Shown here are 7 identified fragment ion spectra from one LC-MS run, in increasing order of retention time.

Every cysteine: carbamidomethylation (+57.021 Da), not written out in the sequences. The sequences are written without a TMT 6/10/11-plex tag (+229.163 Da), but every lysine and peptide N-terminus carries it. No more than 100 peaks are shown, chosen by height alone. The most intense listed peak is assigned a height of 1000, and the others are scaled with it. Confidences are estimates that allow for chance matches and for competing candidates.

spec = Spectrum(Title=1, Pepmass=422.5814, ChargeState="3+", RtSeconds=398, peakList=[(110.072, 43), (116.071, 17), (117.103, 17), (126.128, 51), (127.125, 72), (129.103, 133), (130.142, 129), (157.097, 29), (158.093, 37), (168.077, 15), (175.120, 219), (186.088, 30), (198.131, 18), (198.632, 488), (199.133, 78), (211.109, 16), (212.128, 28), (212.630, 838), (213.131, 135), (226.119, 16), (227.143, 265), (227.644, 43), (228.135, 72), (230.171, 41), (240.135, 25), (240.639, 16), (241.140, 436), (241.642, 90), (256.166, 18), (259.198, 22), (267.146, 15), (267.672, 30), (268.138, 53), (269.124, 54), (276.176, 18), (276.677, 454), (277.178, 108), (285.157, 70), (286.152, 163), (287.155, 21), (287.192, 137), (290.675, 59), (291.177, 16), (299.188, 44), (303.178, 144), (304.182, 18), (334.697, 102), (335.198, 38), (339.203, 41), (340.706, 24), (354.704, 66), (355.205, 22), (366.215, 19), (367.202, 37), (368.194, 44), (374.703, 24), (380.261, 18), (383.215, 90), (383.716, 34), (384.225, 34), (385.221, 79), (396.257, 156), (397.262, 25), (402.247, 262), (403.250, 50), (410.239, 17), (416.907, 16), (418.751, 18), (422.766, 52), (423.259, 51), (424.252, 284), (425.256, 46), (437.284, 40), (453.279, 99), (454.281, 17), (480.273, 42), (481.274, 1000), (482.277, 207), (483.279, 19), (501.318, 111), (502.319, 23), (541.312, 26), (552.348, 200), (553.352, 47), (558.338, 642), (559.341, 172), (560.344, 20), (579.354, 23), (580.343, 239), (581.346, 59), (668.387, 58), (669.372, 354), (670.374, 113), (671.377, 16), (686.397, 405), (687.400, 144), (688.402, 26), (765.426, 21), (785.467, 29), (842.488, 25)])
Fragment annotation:
| m/z | ion |
|---|---|
| 481.274 | b3 |
| 212.630 | b2 2+ |
| 558.338 | y5 |
| 241.140 | b3 2+ |
| 686.397 | y6 |
| 669.372 | y6-NH3 |
| 424.252 | b2 |
| 402.247 | y3 |
| 580.343 | b4 |
| 175.120 | y1 |
| 482.277 | b3 13C |
| 552.348 | a4 |
| 559.341 | y5 13C |
| 286.152 | y2-NH3 |
| 396.257 | a2 |
| 687.400 | y6 13C |
| 303.178 | y2 |
| 287.192 | b1 |
| 213.131 | b2 2+ 13C |
| 129.103 | internal GV-CO |
| 130.142 | tag reporter |
| 670.374 | y6-NH3 13C |
| 501.318 | y4 |
| 453.279 | a3 |
| 383.215 | b6 2+ |
| 241.642 | b3 2+ 13C |
| 385.221 | y3-NH3 |
| 228.135 | internal VQ |
| 127.125 | tag reporter |
| 285.157 | internal GVQ |
| 354.704 | b5 2+ |
| 581.346 | b4 13C |
| 290.675 | b4 2+ |
| 126.128 | tag reporter |
| 403.250 | y3 13C |
| 553.352 | a4 13C |
| 425.256 | b2 13C |
| 110.072 | immonium H |
| 230.171 | tag ion |
| 158.093 | y1-NH3 |
| 384.225 | internal VQGV |
| 383.716 | b6 2+ 13C |
| 186.088 | internal QG |
| 157.097 | internal GV |
| 785.467 | y7 |
| 688.402 | y6 13C2 |
| 541.312 | y5-NH3 |
| 397.262 | a2 13C |
| 842.488 | y8 |
| 374.703 | b6-NH3 2+ |
| 502.319 | y4 13C |
| 259.198 | a1 |
| 355.205 | b5 2+ 13C |
| 765.426 | b6 |
| 287.155 | y2-NH3 13C |
| 560.344 | y5 13C2 |
| 483.279 | b3 13C2 |
| 256.166 | internal GVV |
| 304.182 | y2 13C |
| 454.281 | a3 13C |
| 291.177 | b4 2+ 13C |
| 416.907 | p-NH3 3+ |
| 671.377 | y6-NH3 13C2 |
Proposed peptides:
1. GHGVQGVVQR (prob. 0.99)
Stretches of unproven order: none

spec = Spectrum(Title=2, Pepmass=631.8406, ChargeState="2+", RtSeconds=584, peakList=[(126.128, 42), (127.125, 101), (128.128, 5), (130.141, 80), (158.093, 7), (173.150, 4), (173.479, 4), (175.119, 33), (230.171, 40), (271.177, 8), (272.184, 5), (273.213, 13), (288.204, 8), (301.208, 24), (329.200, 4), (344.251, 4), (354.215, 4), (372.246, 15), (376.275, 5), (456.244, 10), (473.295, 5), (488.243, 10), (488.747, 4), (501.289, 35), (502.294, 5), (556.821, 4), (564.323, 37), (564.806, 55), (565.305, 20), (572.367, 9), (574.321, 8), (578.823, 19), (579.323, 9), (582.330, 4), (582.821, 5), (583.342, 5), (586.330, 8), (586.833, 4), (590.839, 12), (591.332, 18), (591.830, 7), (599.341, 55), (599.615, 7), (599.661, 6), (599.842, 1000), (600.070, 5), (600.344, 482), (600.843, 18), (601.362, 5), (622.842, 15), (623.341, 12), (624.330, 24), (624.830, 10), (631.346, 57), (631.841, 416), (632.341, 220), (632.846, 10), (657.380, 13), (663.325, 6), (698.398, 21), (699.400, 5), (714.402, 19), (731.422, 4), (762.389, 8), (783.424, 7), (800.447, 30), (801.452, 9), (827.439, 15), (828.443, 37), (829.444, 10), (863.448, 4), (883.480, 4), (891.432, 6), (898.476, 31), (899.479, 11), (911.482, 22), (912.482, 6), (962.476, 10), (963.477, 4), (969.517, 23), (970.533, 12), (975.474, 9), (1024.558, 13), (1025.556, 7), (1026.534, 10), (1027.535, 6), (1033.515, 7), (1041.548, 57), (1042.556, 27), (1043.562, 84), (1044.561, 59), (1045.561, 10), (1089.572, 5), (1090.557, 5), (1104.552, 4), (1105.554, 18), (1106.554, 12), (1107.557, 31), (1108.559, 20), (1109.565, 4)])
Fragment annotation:
| m/z | ion |
|---|---|
| 599.842 | p-CH4SO 2+ |
| 600.344 | p-CH4SO 2+ 13C |
| 631.841 | p 2+ |
| 632.341 | p 2+ 13C |
| 127.125 | tag reporter |
| 130.141 | tag reporter |
| 126.128 | tag reporter |
| 230.171 | tag ion |
| 828.443 | b7 |
| 501.289 | b3 |
| 175.119 | y1 |
| 898.476 | y9-CH4SO |
| 800.447 | a7 |
| 301.208 | b1 |
| 911.482 | b8-CH4SO |
| 698.398 | y7-CH4SO |
| 714.402 | b6 |
| 600.843 | p-CH4SO 2+ 13C2 |
| 827.439 | y8-CH4SO |
| 372.246 | b2 |
| 622.842 | p-H2O 2+ |
| 657.380 | b5 |
| 273.213 | a1 |
| 623.341 | p-H2O 2+ 13C |
| 899.479 | y9-CH4SO 13C |
| 829.444 | b7 13C |
| 962.476 | y9 |
| 632.846 | p 2+ 13C2 |
| 801.452 | a7 13C |
| 975.474 | b8 |
| 288.204 | y2 |
| 762.389 | y7 |
| 271.177 | y2-NH3 |
| 158.093 | y1-NH3 |
| 912.482 | b8-CH4SO 13C |
| 663.325 | y6 |
| 891.432 | y8 |
| 473.295 | a3 |
| 699.400 | y7-CH4SO 13C |
| 502.294 | b3 13C |
| 128.128 | tag reporter |
| 344.251 | a2 |
| 963.477 | y9 13C |
Proposed peptides:
1. AAEVGGNM[+15.9949]LR (prob. 0.90)
Protein match: Intraflagellar transport protein 122 homolog (IFT122, H9CTG6)
Location: 1085-1094
Stretches of unproven order: none

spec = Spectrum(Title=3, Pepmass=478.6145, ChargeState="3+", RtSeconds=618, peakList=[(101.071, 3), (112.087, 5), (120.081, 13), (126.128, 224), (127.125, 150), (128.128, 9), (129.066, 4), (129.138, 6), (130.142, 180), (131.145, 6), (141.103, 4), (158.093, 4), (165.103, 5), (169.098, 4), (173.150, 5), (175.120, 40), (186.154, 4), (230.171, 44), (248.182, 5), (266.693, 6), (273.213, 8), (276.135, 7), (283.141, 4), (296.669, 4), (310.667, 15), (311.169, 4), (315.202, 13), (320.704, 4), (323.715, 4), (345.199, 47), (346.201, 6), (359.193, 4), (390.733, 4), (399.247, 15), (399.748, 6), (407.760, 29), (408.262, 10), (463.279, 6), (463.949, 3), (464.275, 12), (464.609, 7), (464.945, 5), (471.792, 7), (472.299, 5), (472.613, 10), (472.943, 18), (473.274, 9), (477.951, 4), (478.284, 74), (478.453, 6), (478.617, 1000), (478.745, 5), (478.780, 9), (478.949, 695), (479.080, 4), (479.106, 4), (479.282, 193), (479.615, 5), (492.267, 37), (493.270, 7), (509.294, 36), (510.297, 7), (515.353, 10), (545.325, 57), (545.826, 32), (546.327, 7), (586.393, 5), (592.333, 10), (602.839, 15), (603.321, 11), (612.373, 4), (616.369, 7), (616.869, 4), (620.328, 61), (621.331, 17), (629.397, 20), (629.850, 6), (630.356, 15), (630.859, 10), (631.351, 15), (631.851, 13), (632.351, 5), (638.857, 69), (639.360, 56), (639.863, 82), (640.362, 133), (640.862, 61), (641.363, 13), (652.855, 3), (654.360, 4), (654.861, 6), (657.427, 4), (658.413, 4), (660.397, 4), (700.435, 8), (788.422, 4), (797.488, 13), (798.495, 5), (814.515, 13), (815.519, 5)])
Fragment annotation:
| m/z | ion |
|---|---|
| 478.617 | p 3+ |
| 478.949 | p 3+ 13C |
| 126.128 | tag reporter |
| 479.282 | p 3+ 13C2 |
| 130.142 | tag reporter |
| 127.125 | tag reporter |
| 620.328 | b3 |
| 545.325 | y7 2+ |
| 345.199 | b1 |
| 230.171 | tag ion |
| 175.120 | y1 |
| 492.267 | b2 |
| 545.826 | y7 2+ 13C |
| 407.760 | y5 2+ |
| 629.397 | y3-NH3 |
| 472.943 | p-NH3 3+ |
| 621.331 | b3 13C |
| 399.247 | y5-NH3 2+ |
| 120.081 | immonium F |
| 797.488 | y5-NH3 |
| 814.515 | y5 |
| 315.202 | y3-NH3 2+ |
| 464.275 | a2 |
| 592.333 | a3 |
| 408.262 | y5 2+ 13C |
| 472.613 | p-H2O 3+ |
| 515.353 | y2-NH3 |
| 128.128 | tag reporter |
| 473.274 | p-NH3 3+ 13C |
| 700.435 | y4-NH3 |
| 471.792 | y6 2+ |
| 546.327 | y7 2+ 13C2 |
| 493.270 | b2 13C |
| 276.135 | internal FQ |
| 266.693 | y2 2+ |
| 463.279 | y6-NH3 2+ |
| 131.145 | tag reporter |
| 129.138 | tag reporter |
| 346.201 | b1 13C |
| 399.748 | y5-NH3 2+ 13C |
| 112.087 | immonium R-NH3 |
| 798.495 | y5-NH3 13C |
| 479.615 | p 3+ 13C3 |
| 815.519 | y5 13C |
| 141.103 | internal PA-CO |
| 788.422 | b5 |
| 158.093 | y1-NH3 |
| 169.098 | internal PA |
| 323.715 | y3 2+ |
| 283.141 | internal PAN |
| 101.071 | immonium Q |
Proposed peptides:
1. DFQPANKR (prob. 0.99)
Protein match: Ribulose bisphosphate carboxylase small subunit, chloroplastic 1 (RBCS1, P00873)
Location: 176-183
Stretches of unproven order: P4-A5

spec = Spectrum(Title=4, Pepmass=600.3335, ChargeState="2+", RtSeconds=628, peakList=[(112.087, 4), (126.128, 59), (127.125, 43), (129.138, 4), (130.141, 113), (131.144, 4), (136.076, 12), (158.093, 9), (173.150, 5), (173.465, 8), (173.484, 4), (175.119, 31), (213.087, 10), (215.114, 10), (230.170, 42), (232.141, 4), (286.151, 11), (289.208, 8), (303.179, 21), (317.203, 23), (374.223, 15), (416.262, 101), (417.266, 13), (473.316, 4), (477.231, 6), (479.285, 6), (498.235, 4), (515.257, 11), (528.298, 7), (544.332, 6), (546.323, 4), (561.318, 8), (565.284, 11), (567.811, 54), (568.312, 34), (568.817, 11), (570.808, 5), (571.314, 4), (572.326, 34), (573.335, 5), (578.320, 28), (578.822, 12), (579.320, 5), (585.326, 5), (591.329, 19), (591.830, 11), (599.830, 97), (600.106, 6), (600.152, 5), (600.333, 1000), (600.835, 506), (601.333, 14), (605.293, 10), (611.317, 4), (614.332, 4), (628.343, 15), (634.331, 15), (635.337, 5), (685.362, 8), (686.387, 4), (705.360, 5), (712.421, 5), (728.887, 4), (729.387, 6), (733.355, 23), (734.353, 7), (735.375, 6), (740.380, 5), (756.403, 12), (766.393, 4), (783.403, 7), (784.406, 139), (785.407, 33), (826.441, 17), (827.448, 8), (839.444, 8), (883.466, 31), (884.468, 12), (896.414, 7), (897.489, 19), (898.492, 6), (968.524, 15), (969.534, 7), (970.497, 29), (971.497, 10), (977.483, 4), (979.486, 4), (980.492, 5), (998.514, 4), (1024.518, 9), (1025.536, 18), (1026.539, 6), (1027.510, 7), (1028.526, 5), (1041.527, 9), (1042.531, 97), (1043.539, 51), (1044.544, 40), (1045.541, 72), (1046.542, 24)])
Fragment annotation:
| m/z | ion |
|---|---|
| 600.333 | p 2+ |
| 600.835 | p 2+ 13C |
| 784.406 | b6 |
| 130.141 | tag reporter |
| 416.262 | y4 |
| 126.128 | tag reporter |
| 127.125 | tag reporter |
| 230.170 | tag ion |
| 572.326 | b4 |
| 785.407 | b6 13C |
| 175.119 | y1 |
| 883.466 | y9 |
| 317.203 | b1 |
| 303.179 | y3 |
| 591.329 | p-H2O 2+ |
| 897.489 | b7 |
| 826.441 | y8 |
| 374.223 | b2 |
| 628.343 | y6 |
| 968.524 | b8 |
| 601.333 | p 2+ 13C2 |
| 417.266 | y4 13C |
| 884.468 | y9 13C |
| 591.830 | p-H2O 2+ 13C |
| 286.151 | y3-NH3 |
| 215.114 | y2-NH3 |
| 213.087 | internal PD |
| 158.093 | y1-NH3 |
| 827.448 | y8 13C |
| 289.208 | a1 |
| 969.534 | b8 13C |
| 898.492 | b7 13C |
| 544.332 | a4 |
| 729.387 | y7 |
| 129.138 | tag reporter |
| 766.393 | b6-H2O |
| 611.317 | y6-NH3 |
| 232.141 | y2 |
| 112.087 | immonium R-NH3 |
| 131.144 | tag reporter |
Proposed peptides:
1. SGPTPDIAGR (prob. 0.99)
Protein match: Plastid lipid-associated protein/fibrillin conserved domain-containing protein (CHLRE_12g534250v5, A8IVP7)
Location: 93-102
Stretches of unproven order: P5-D6

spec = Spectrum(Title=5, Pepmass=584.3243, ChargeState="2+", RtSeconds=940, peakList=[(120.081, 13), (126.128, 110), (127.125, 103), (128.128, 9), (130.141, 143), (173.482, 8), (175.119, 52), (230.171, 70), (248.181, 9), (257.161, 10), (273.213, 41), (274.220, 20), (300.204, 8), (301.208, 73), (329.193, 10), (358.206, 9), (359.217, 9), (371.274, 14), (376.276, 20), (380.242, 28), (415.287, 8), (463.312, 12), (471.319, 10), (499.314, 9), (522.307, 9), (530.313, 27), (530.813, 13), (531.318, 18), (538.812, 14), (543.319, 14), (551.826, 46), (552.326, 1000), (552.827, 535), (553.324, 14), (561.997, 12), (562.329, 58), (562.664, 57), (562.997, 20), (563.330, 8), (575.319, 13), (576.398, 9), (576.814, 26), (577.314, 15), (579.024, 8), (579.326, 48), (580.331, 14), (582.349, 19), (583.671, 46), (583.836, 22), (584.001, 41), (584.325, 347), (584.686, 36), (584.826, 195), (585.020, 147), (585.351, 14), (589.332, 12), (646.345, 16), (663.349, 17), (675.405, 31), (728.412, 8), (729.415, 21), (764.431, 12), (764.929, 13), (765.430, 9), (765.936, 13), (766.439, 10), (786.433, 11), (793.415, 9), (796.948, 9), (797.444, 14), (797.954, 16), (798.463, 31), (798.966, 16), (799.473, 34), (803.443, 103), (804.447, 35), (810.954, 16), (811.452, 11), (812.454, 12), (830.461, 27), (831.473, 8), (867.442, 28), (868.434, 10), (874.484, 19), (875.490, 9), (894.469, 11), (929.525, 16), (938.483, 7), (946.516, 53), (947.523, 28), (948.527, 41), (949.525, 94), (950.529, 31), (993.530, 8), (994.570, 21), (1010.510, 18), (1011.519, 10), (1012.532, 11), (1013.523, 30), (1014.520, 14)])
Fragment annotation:
| m/z | ion |
|---|---|
| 552.326 | p-CH4SO 2+ |
| 552.827 | p-CH4SO 2+ 13C |
| 584.325 | p 2+ |
| 584.826 | p 2+ 13C |
| 130.141 | tag reporter |
| 126.128 | tag reporter |
| 803.443 | y7-CH4SO |
| 127.125 | tag reporter |
| 301.208 | b1 |
| 230.171 | tag ion |
| 175.119 | y1 |
| 273.213 | a1 |
| 804.447 | y7-CH4SO 13C |
| 867.442 | y7 |
| 830.461 | b6-CH4SO |
| 729.415 | b5-CH4SO |
| 582.349 | b4-CH4SO |
| 929.525 | b7-CH4SO |
| 646.345 | b4 |
| 553.324 | p-CH4SO 2+ 13C2 |
| 575.319 | p-H2O 2+ |
| 120.081 | immonium F |
| 894.469 | b6 |
| 257.161 | y2-NH3 |
| 522.307 | y4 |
| 358.206 | y3-NH3 |
| 499.314 | b3 |
| 793.415 | b5 |
| 128.128 | tag reporter |
| 993.530 | b7 |
Proposed peptides:
1. APTM[+15.9949]FTVR (prob. 0.90)
Protein match: Small ribosomal subunit protein eS1 (CHLREDRAFT_168484, A8HS48)
Location: 34-41
Stretches of unproven order: P2-T3

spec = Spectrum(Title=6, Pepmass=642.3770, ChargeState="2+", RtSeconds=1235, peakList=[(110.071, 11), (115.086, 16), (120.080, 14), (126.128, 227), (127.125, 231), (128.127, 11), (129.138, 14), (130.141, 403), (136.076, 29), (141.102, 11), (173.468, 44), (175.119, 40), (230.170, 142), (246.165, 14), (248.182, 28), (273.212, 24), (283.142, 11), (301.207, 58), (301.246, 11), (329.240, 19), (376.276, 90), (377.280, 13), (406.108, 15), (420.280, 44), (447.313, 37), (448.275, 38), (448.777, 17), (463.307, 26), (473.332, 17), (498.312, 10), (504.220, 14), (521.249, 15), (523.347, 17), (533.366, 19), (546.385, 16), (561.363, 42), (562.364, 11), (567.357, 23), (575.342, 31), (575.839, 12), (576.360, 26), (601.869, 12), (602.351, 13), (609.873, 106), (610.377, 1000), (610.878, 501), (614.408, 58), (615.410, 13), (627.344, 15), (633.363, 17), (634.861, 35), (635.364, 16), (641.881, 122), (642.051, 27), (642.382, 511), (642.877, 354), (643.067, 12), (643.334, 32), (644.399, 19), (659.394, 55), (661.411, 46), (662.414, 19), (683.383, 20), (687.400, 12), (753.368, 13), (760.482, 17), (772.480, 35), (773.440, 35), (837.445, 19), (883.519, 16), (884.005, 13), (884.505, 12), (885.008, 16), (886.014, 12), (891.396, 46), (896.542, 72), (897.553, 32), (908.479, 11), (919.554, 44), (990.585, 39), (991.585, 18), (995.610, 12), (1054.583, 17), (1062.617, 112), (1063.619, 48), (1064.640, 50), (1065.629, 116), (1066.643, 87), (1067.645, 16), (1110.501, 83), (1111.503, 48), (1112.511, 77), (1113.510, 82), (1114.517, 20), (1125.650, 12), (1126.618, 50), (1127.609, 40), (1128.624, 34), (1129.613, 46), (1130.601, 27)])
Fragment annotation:
| m/z | ion |
|---|---|
| 610.377 | p-CH4SO 2+ |
| 642.382 | p 2+ |
| 610.878 | p-CH4SO 2+ 13C |
| 130.141 | tag reporter |
| 127.125 | tag reporter |
| 126.128 | tag reporter |
| 230.170 | tag ion |
| 376.276 | y1 |
| 301.207 | b1 |
| 659.394 | y4-CH4SO |
| 420.280 | a2 |
| 561.363 | b3 |
| 448.275 | b2 |
| 447.313 | y2 |
| 772.480 | y5-CH4SO |
| 773.440 | b5-CH4SO |
| 576.360 | y3 |
| 273.212 | a1 |
| 837.445 | b5 |
| 644.399 | b4-CH4SO |
| 533.366 | a3 |
| 633.363 | p-H2O 2+ |
| 120.080 | immonium F |
| 129.138 | tag reporter |
| 377.280 | y1 13C |
| 908.479 | b6 |
| 128.127 | tag reporter |
| 562.364 | b3 13C |
Proposed peptides:
1. AFLM[+15.9949]EAK (prob. 0.90)
Protein match: Clathrin heavy chain (CHLRE_02g101400v5, A0A2K3E2B8)
Location: 772-778
Stretches of unproven order: none

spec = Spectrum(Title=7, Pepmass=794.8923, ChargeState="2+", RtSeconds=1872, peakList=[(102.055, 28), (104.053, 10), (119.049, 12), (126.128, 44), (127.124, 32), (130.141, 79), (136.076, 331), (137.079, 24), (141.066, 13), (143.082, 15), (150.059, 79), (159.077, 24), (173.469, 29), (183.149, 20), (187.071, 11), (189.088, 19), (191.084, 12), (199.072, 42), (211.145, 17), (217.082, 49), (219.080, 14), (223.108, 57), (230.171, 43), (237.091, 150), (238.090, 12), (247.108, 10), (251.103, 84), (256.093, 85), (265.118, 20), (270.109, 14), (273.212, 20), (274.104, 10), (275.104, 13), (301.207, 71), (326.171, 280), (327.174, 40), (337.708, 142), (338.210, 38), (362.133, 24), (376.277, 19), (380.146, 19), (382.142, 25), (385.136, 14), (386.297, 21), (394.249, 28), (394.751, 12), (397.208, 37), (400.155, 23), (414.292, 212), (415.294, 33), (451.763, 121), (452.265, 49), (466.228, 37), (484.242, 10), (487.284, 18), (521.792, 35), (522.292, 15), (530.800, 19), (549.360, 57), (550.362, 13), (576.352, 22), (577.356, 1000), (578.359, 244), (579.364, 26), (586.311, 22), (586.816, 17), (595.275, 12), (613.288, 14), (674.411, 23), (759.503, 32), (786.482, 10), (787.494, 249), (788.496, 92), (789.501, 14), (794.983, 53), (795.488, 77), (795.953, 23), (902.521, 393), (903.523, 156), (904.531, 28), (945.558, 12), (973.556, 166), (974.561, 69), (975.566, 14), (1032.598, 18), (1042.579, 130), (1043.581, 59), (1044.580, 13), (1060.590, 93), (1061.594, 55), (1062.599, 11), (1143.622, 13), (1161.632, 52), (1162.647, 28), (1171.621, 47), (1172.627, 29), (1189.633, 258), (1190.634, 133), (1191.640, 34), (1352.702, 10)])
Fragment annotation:
| m/z | ion |
|---|---|
| 577.356 | b3 |
| 902.521 | b6 |
| 136.076 | immonium Y |
| 326.171 | internal PLD |
| 1189.633 | b9 |
| 787.494 | b5 |
| 578.359 | b3 13C |
| 414.292 | b2 |
| 973.556 | b7 |
| 903.523 | b6 13C |
| 237.091 | y2 |
| 1190.634 | b9 13C |
| 1042.579 | b8-H2O |
| 1060.590 | b8 |
| 788.496 | b5 13C |
| 256.093 | internal DAS-H2O |
| 251.103 | internal YS |
| 150.059 | y1 |
| 130.141 | tag reporter |
| 301.207 | b1 |
| 974.561 | b7 13C |
| 1043.581 | b8-H2O 13C |
| 223.108 | internal YS-CO |
| 549.360 | a3 |
| 1061.594 | b8 13C |
| 1161.632 | a9 |
| 217.082 | internal SE |
| 1171.621 | b9-H2O |
| 126.128 | tag reporter |
| 230.171 | tag ion |
| 199.072 | internal SE-H2O |
| 327.174 | internal PLD 13C |
| 397.208 | internal PLDA |
| 1191.640 | b9 13C2 |
| 415.294 | b2 13C |
| 759.503 | a5 |
| 127.124 | tag reporter |
| 1172.627 | b9-H2O 13C |
| 102.055 | immonium E |
| 904.531 | b6 13C2 |
| 579.364 | b3 13C2 |
| 382.142 | y3-H2O |
| 137.079 | immonium Y 13C |
| 159.077 | internal AS |
| 362.133 | internal SEY-H2O |
| 400.155 | y3 |
| 674.411 | b4 |
| 386.297 | a2 |
| 183.149 | internal PL-CO |
| 273.212 | a1 |
| 189.088 | internal SE-CO |
| 380.146 | internal SEY |
| 1032.598 | a8 |
| 211.145 | internal PL |
| 613.288 | internal PLDASE |
| 219.080 | y2-H2O |
| 789.501 | b5 13C2 |
| 975.566 | b7 13C2 |
| 141.066 | internal AS-H2O |
| 550.362 | a3 13C |
| 1044.580 | b8-H2O 13C2 |
| 945.558 | a7 |
| 1062.599 | b8 13C2 |
| 187.071 | internal DA |
| 274.104 | internal DAS |
| 1352.702 | b10 |
| 484.242 | internal PLDAS |
| 104.053 | immonium M |
Proposed peptides:
1. ALYPLDASEYSM (prob. 0.99)
Protein match: Uncharacterized protein (CHLRE_09g396800v5, A0A2K3DD56)
Location: 405-416
Stretches of unproven order: none

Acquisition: The biological source of the sample is Chlamydomonas reinhardtii. Cells grown in TAP or nitrogen-free TAP under continuous light at 25 °C; extracellular vesicles isolated from culture medium and proteins analysed by LC-MS/MS on an Orbitrap Fusion. Conditions of this sample: material: extracellular vesicles from culture medium. Enzyme used for proteolysis: trypsin. The peptide ions were fragmented by HCD; the mass spectrometer was Orbitrap Fusion.